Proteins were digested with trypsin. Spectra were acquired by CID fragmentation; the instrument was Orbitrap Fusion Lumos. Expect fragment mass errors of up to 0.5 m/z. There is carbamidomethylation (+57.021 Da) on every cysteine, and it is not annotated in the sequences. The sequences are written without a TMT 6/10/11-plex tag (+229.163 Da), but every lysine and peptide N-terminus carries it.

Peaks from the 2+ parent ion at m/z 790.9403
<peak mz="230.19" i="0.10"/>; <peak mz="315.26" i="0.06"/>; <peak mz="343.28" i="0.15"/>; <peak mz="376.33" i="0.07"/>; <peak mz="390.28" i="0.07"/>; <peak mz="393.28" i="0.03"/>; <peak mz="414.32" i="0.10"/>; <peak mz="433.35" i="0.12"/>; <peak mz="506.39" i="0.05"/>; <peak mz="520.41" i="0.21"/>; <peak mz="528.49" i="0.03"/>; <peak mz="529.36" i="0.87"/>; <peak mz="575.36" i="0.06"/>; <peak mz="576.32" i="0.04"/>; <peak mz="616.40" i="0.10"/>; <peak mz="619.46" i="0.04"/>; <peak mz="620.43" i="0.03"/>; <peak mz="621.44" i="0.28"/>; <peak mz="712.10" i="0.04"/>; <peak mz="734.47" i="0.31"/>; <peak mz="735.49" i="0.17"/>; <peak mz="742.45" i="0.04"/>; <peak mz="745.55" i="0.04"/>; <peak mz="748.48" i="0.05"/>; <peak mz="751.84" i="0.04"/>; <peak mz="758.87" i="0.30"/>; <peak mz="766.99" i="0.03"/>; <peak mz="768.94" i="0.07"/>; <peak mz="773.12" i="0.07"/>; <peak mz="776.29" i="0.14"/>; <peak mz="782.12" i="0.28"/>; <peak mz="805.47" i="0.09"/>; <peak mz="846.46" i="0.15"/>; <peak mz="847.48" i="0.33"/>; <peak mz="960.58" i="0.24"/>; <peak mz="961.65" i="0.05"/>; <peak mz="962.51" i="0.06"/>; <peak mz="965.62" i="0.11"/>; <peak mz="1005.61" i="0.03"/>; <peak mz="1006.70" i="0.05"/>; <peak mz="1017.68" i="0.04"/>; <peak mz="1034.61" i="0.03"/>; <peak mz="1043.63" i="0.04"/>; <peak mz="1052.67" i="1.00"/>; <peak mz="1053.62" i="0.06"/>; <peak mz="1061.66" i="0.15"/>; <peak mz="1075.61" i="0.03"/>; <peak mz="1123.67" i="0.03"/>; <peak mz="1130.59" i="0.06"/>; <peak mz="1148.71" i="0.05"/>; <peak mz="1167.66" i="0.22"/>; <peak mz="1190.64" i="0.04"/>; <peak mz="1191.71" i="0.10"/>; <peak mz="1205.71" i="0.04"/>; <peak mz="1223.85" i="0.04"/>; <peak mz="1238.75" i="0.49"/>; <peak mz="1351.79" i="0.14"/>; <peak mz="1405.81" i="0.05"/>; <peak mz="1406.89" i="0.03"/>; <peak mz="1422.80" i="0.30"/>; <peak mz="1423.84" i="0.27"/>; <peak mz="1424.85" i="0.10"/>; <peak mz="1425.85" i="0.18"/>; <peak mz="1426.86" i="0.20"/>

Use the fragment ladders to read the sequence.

From precursor m/z 790.9403 and charge 2+, the neutral mass comes to 1579.866 Da.

The y series goes from the C-terminus, and its starting value is water plus a proton (19.018):
y1 376.33: +357.31 = K(+229.16)
y2 433.35: +57.02 = G
y3 520.41: +87.06 = S
y4 621.44: +101.03 = T
y5 734.47: +113.03 = L/I
y6 805.47: +71.00 = A
y7 965.62: +160.15 = C(+57.02)
y8 1052.67: +87.05 = S
y9 1167.66: +114.99 = D
y10 1238.75: +71.09 = A
Going from the last y ion to the whole peptide (MH+): 342.12 = L/I with the terminal +229.16

b series from the N-terminal end, starting value H+ (1.007):
b1 343.28: +342.27 = L/I with the terminal +229.16
b2 414.32: +71.04 = A
b3 529.36: +115.04 = D
b4 616.40: +87.04 = S
b6 847.48: +231.08 = possibly A + C(+57.02) (order not shown)
b7 960.58: +113.10 = L/I
b8 1061.66: +101.08 = T
b9 1148.71: +87.05 = S
b10 1205.71: +57.00 = G
Spacing between the final b ion and MH+ minus water: 357.15 = K(+229.16)

IADSCALTSGK is the matched peptide, and its calculated mass is 1579.865 Da. Caveat: nothing in these steps tells L from I.

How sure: 99%
Matched peaks: 1052.67 = y8 | 529.36 = b3 | 1238.75 = y10 | 847.48 = b6 | 734.47 = y5 | 621.44 = y4 | 782.12 = precursor-H2O++ | 960.58 = b7 | 1167.66 = y9 | 520.41 = y3 | 735.49 = y5 M+1 | 1061.66 = b8 | 343.28 = b1 | 433.35 = y2 | 965.62 = y7 | 414.32 = b2 | 616.40 = b4 | 805.47 = y6 | 376.33 = y1 | 1053.62 = y8 M+1 | 1130.59 = b9-H2O | 315.26 = a1 | 1148.71 = b9 | 961.65 = b7 M+1 | 748.48 = a5 | 1205.71 = b10 | 1043.63 = b8-H2O | 1034.61 = y8-H2O